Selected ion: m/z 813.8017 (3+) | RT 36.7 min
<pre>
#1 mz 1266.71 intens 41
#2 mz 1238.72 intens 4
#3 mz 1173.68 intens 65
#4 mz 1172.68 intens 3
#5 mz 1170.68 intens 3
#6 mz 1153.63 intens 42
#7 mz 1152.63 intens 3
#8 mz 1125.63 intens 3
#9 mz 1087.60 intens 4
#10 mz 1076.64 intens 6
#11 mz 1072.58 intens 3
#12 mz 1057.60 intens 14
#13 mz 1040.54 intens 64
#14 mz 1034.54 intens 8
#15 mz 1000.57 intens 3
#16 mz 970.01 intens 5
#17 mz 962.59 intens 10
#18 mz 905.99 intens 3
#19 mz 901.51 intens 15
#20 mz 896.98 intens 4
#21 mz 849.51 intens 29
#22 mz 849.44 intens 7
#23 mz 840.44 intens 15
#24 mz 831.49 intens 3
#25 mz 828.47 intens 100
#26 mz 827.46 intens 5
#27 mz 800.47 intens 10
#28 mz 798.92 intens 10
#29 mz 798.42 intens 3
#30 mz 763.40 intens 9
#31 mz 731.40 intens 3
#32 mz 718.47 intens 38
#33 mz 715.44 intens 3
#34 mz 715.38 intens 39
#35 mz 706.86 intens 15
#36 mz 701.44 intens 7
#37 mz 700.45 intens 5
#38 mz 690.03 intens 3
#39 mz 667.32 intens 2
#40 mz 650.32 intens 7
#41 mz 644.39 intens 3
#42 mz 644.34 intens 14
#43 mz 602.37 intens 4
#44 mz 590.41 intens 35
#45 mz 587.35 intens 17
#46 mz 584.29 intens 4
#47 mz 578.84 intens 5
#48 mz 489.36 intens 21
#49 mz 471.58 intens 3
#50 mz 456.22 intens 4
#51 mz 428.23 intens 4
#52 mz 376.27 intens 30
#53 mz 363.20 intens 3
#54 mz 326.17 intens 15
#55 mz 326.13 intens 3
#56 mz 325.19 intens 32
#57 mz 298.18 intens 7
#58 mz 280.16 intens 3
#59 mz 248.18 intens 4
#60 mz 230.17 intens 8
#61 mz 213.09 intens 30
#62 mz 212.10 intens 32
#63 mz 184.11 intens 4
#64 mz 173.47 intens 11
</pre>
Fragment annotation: internal PN-CO (184.11), internal PN (212.10), internal PD (213.09), whole tag (230.17), internal IPN (325.19), internal LPD (326.17), y1 (376.27), internal PNLM (456.22), y2 (489.36), y8-NH3++ (578.84), internal PNLMQ (584.29), y8++ (587.35), y3 (590.41), b4 (644.34), y4-H2O (700.45), y4-NH3 (701.44), b5 (715.38), y4 (718.47), a6 (800.47), b6 (828.47), y5-H2O (831.49), y6 (962.59), b8 (1040.54), y7 (1076.64), a9 (1125.63), b9 (1153.63), y8 (1173.68), a10 (1238.72), b10 (1266.71)
Proposed sequence: (+229.16)-LGEDALPDLIPNLMQTLK(+229.16) [99%]
Molecular formula: C104[13C]8H189N23[15N]2O32S; Calculated mass: 2438.3860 Da; Matched intensity: 75%; Source protein: Ribosomal protein L19 (CTHT_0047080, G0S9T3); Location: 1669-1686; Order taken from the database: L1-D4, P7-D8, L13-M14

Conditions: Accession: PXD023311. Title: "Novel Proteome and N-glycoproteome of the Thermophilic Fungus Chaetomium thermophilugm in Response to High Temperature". The sample material stems from Thermochaetoides thermophila. Mycelium ground in liquid nitrogen, phenol extraction, trypsin digestion, TMT-10plex labelling, high-pH reversed-phase fractionation; HILIC glycopeptide enrichment with PNGase F deglycosylation; nanoLC-MS/MS data-dependent acquisition on Orbitrap. Conditions of this sample: strain: CGMCC 3.17990; material: mycelium; medium: CCM medium; time: 3 days growth; temperature: 30, 50 and 55 °C mixed in one TMT set; fraction: 13. The protein sample was treated with trypsin for digestion. Instrument used: Q Exactive Plus. Fragmentation used: HCD.